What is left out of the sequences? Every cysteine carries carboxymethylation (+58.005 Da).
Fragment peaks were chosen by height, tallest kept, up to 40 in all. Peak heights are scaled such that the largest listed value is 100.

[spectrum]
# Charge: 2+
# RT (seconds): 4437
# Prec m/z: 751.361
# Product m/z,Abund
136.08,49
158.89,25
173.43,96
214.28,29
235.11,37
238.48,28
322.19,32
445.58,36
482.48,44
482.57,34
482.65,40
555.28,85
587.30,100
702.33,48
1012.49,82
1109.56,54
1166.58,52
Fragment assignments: y5 = 587.30; y6 = 702.33; y10 = 1109.56; y10++ = 555.28; y11 = 1166.58; b2 = 235.11; b10 = 1012.49; imm. Y = 136.08
Top candidate: YATGPPNVDPES[Formyl]VK (35%); alternatively other (65%)

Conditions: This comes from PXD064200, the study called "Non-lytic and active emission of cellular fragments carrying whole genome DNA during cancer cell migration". Species: Mus musculus. The proteins underwent trypsin digestion. MS/MS acquired on Orbitrap Fusion.